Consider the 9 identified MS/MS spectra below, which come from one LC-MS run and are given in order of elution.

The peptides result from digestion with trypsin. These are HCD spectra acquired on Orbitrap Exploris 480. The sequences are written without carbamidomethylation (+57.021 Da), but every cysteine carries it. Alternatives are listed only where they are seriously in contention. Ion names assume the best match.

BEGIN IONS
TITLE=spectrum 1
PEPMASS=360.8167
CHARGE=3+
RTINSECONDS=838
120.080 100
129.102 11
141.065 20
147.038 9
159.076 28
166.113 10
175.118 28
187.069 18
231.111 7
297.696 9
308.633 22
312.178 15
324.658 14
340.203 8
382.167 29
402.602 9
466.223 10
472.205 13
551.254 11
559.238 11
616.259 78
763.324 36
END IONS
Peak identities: y1 +R 175.118, y2 +H 312.178, y3 +C 472.205, y4 +S 559.238, y5 +G 616.259, y5++ 308.633, y6 +F 763.324, y6++ 382.167, int(GE-CO) 159.076, int(GE) 187.069, immonium F 120.080
Best candidate: MGEFGSCHR [secure]
Backbone bonds with an ion: 6 of 8; Measured neutral mass: 1079.428 Da

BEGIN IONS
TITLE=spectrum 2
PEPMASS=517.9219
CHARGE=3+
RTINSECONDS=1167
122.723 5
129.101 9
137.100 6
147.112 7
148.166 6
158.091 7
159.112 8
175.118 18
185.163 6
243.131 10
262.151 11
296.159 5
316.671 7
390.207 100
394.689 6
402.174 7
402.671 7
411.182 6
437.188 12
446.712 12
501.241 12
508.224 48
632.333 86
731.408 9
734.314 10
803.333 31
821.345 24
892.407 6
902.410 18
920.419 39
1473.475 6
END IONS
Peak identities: y1 +R 175.118, y2 +S 262.151, y4 +GA 390.207, y6 +IE 632.333, y6++ 316.671, y7 +V 731.408, b4 437.188, b5 +A 508.224, b7 +PE 734.314, b8 +S 821.345, b8++ 411.182, b9 +V 920.419, y5-H2O 501.241, b8-H2O 803.333, b8-H2O++ 402.174, b8-NH3++ 402.671, b9-H2O 902.410, a2 158.091, int(IE) 243.131
Best candidate: ANNHAPESVIEGASR [secure]
Backbone bonds with an ion: 8 of 14; Measured neutral mass: 1550.744 Da

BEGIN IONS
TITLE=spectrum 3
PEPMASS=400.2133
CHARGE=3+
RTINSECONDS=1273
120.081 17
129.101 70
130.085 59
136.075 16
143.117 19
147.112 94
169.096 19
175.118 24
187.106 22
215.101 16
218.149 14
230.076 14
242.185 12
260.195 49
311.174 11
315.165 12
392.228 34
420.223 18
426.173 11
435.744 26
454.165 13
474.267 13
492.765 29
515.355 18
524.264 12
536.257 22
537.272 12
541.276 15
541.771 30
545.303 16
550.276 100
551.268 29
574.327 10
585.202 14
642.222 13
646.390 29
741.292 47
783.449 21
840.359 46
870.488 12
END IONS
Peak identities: y1 +K 147.112, y2 +L 260.195, y5 +GVV 515.355, y6 +M 646.390, y7 +H 783.449, y7++ 392.228, y8 +S 870.488, y8++ 435.744, y9++ +N 492.765, y10++ +D 550.276, b2 +VD 215.101, b7 741.292, b8 +V 840.359, y1-H2O 129.101, y1-NH3 130.085, y2-H2O 242.185, y10-H2O++ 541.276, y10-NH3++ 541.771, a2 187.106, int(DN) 230.076, int(DNSH) 454.165
Best candidate: VDNSHMGVVLK [secure]
Backbone bonds with an ion: 10 of 10; Measured neutral mass: 1197.618 Da

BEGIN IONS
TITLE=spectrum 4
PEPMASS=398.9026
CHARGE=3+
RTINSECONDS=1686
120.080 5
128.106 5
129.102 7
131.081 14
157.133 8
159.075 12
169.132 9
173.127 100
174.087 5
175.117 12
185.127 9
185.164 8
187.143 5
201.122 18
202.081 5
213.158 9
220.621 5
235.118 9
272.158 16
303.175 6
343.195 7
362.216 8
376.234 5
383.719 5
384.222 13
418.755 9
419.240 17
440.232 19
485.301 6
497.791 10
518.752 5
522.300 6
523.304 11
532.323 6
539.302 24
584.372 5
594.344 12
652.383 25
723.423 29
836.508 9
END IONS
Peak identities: y1 +R 175.117, y2 +Q 303.175, y3 +H 440.232, y3++ 220.621, y4 +V 539.302, y5 +L 652.383, y6 +A 723.423, y6++ 362.216, y7 +L 836.508, y7++ 418.755, y9++ +SA 497.791, b2 +TV 201.122, a2 173.127, int(SA-CO) 131.081, int(AL-CO) 157.133, int(SA) 159.075, int(AL) 185.127, int(LV-CO) 185.164, int(LV) 213.158, int(SAL) 272.158, int(SALA) 343.195
Best candidate: TVSALALVHQR [secure]
Backbone bonds with an ion: 8 of 10; Measured neutral mass: 1193.686 Da

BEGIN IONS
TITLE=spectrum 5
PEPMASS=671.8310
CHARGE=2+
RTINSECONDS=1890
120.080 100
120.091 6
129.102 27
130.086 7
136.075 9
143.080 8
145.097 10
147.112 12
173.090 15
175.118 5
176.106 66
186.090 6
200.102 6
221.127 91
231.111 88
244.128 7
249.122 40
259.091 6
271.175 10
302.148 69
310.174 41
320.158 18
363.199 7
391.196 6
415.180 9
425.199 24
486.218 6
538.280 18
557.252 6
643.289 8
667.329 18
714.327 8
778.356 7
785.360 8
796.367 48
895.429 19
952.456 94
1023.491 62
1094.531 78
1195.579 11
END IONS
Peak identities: y1 +K 147.112, y2 +Y 310.174, y3 +D 425.199, y4 +I 538.280, y5 +E 667.329, y6 +E 796.367, y7 +V 895.429, y8 +G 952.456, y9 +A 1023.491, y10 +A 1094.531, y11 +T 1195.579, b2 +FT 249.122, b3 +A 320.158, b4 +A 391.196, y1-H2O 129.102, y1-NH3 130.086, y6-H2O 778.356, b2-H2O 231.111, b3-H2O 302.148, a2 221.127, a4 363.199, int(AA) 143.080, int(TA-CO) 145.097, int(TA) 173.090, int(AAG) 200.102, int(TAA) 244.128, int(EE) 259.091, int(GVEE) 415.180, immonium F 120.080, immonium Y 136.075
Best candidate: FTAAGVEEIDYK [secure]
Backbone bonds with an ion: 11 of 11; Measured neutral mass: 1341.647 Da

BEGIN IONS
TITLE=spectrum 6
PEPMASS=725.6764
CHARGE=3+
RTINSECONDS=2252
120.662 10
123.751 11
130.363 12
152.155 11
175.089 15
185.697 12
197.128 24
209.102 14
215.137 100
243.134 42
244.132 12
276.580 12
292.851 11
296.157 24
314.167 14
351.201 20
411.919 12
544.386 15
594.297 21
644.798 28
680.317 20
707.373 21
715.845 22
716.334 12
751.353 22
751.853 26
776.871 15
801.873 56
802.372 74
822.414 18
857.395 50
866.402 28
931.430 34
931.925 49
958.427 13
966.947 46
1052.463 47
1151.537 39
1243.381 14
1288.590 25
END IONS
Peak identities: y5 594.297, y6 +L 707.373, y7 +D 822.414, y9 +DD 1052.463, y10 +V 1151.537, y11 +H 1288.590, y11++ 644.798, y12++ +A 680.317, y13++ +A 715.845, y14++ +A 751.353, y15++ +T 801.873, y17++ +MQ 931.430, y18++ +A 966.947, b2 +EL 243.134, b3 +A 314.167, y16-NH3++ 857.395, y18-NH3++ 958.427, b3-H2O 296.157, a2 215.137, int(AH) 209.102, y14++ isotope 751.853, y15++ isotope 802.372, y17++ isotope 931.925
Best candidate: ELAMQTAAAHVDDDLAQGYR [secure]
Backbone bonds with an ion: 12 of 19; Measured neutral mass: 2174.007 Da

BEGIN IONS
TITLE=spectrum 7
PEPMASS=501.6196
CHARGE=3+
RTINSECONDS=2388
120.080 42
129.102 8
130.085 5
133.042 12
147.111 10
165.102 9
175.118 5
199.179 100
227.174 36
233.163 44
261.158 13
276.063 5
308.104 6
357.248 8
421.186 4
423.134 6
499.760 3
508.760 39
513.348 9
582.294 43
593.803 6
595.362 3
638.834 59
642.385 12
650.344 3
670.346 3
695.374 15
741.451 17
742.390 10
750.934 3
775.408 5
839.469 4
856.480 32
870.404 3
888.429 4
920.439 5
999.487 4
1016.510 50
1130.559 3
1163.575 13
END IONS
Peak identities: y1 +K 147.111, y3 +PL 357.248, y4 +R 513.348, y5 +E 642.385, y6 +V 741.451, y7 +D 856.480, y8 +C 1016.510, y8++ 508.760, y9 +F 1163.575, y9++ 582.294, y10++ +L 638.834, y11++ +I 695.374, b2 +II 227.174, y1-H2O 129.102, y1-NH3 130.085, y8-NH3 999.487, y8-H2O++ 499.760, b11-NH3++ 670.346, a2 199.179, int(LF-CO) 233.163, int(LF) 261.158, int(CD) 276.063, int(FC) 308.104, int(LFC) 421.186, immonium F 120.080, immonium C(cam) 133.042
Best candidate: IILFCDVERPLK [secure]
Backbone bonds with an ion: 10 of 11; Measured neutral mass: 1501.837 Da

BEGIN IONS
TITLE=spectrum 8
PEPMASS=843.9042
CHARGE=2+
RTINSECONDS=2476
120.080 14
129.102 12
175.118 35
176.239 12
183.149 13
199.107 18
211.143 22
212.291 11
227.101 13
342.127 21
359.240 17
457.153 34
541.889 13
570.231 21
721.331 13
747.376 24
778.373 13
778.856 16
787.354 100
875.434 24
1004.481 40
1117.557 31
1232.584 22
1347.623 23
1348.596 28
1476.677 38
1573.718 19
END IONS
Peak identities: y1 +R 175.118, y3 +AL 359.240, y6 +QME 747.376, y7 +Q 875.434, y8 +E 1004.481, y9 +L 1117.557, y10 +D 1232.584, y11 +D 1347.623, y12 +E 1476.677, y13 +P 1573.718, y13++ 787.354, b2 +IP 211.143, b5 +EDD 570.231, y13-NH3++ 778.856, a2 183.149, int(PE-CO) 199.107, int(PE) 227.101, int(PED) 342.127, int(PEDD) 457.153
Best candidate: IPEDDLEQQMEALR [secure]
Backbone bonds with an ion: 10 of 13; Measured neutral mass: 1685.794 Da

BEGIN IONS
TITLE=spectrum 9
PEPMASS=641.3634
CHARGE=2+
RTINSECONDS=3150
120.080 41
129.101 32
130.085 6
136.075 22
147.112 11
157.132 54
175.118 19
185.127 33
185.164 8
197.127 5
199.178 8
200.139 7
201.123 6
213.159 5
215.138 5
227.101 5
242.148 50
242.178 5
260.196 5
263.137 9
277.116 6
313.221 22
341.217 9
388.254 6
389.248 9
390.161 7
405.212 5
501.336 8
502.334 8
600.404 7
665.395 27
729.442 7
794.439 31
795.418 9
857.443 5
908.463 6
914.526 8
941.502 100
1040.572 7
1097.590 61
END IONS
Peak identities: y1 +R 175.118, y3 +TL 389.248, y4 +I 502.334, y5 +Y 665.395, y6 +E 794.439, y7 +F 941.502, y8 +V 1040.572, y9 +G 1097.590, b2 +AI 185.127, b3 +G 242.148, b4 +V 341.217, a2 157.132, a4 313.221, int(IT-H2O) 197.127, int(IT) 215.138, int(FE) 277.116, immonium F 120.080, immonium Y 136.075
Best candidate: AIGVFEYITLR [secure]
Backbone bonds with an ion: 8 of 10; Measured neutral mass: 1280.712 Da